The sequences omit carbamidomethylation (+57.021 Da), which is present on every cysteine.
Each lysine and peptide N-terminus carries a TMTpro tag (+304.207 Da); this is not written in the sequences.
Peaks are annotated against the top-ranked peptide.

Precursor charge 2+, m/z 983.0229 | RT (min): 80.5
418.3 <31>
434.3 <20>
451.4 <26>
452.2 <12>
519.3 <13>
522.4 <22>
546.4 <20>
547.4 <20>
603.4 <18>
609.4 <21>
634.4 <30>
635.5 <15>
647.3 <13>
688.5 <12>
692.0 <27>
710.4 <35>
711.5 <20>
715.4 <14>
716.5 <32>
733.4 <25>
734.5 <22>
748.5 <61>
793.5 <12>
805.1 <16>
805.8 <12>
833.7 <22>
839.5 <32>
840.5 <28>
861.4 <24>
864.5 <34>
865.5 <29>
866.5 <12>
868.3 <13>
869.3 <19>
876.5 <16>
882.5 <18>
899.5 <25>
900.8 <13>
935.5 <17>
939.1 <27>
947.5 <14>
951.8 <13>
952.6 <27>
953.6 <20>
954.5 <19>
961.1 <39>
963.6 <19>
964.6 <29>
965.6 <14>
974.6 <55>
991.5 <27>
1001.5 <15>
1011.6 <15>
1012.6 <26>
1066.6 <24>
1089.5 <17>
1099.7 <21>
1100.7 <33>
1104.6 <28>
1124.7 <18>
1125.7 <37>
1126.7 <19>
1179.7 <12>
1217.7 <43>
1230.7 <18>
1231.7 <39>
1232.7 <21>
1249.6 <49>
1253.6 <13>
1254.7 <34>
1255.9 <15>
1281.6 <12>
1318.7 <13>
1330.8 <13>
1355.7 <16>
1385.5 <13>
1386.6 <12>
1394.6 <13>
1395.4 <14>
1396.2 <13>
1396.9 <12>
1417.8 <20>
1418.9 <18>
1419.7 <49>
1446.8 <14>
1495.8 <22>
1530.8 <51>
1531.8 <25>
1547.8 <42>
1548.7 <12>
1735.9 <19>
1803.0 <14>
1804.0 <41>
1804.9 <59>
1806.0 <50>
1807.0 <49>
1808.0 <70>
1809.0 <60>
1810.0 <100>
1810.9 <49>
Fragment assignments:
ion	m/z
y4	519.3
y5 +Q	647.3
y6 +T	748.5
y7 +L	861.4
y8 +L	974.6
y9 +D	1089.5
y10 +C	1249.6
y12 +GI	1419.7
y12++	710.4
y13 +Q	1547.8
b2 +LQ	546.4
b3 +G	603.4
b4 +I	716.5
b5 +C	876.5
b6 +D	991.5
b7 +L	1104.6
b8 +L	1217.7
b9 +T	1318.7
b10 +Q	1446.8
a4	688.5
a6	963.6
b1 or y3	418.3
b11-NH3 or y13-NH3	1530.8
y13 iso1	1548.7
Best candidate: LQGICDLLTQTENR
Match confidence: 99%
Modified residues: only the fixed ones
Monoisotopic mass: 1964.0322 Da
Precursor error: -0.5 ppm
Explained intensity: 27%
Bonds covered: 10 of 13
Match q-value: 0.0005
Source protein: Dystonin (DST, Q03001)
Species: Homo sapiens
Observed mass: 1964.031 Da

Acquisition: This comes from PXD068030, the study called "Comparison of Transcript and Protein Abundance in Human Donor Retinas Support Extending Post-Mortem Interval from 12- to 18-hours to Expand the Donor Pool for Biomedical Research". The analysed material came from Homo sapiens. Recorded for this sample: material: retina (macular punch inferior to fovea); mixed in multiplex: post-mortem interval 12 h and 18 h, 7 donors; fraction: high pH fraction 30% acetonitrile. The proteins were cleaved with trypsin. MS2 spectra: CID, acquired on Orbitrap Eclipse. Fragment m/z values are accurate only to about 0.5.